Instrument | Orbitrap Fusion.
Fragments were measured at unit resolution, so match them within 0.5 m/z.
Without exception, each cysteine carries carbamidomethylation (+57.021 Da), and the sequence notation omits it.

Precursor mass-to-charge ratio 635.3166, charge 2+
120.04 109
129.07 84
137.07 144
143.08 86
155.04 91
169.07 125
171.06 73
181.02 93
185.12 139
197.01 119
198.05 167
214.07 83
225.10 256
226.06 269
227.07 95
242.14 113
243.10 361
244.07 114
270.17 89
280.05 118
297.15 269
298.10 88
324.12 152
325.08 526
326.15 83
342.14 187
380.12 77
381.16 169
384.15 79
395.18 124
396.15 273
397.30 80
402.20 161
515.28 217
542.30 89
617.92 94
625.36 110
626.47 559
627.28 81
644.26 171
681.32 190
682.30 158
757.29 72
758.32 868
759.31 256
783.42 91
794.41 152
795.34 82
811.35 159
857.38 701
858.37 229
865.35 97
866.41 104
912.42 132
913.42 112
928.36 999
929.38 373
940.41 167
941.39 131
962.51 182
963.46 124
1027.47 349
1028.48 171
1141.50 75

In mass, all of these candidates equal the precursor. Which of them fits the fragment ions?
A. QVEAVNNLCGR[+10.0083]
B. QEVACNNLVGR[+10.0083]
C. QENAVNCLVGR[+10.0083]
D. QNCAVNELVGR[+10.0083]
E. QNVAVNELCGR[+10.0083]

Choice E, QNVAVNELCGR[+10.0083].

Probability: 99%
Ion assignments:
y1	185.12
b2-H2O or y2-NH3	225.10
b2-NH3	226.06
y2	242.14
b2	243.10
b3-H2O	324.12
b3-NH3	325.08
b3	342.14
y6^2	380.12
y3-H2O	384.15
b4-H2O	395.18
b4-NH3	396.15
b4-NH3 M+1	397.30
y3	402.20
y4	515.28
precursor-H2O^2	626.47
y5	644.26
y6	758.32
y6 M+1	759.31
y7	857.38
y7 M+1	858.37
y8	928.36
y8 M+1	929.38
y9	1027.47
y10	1141.50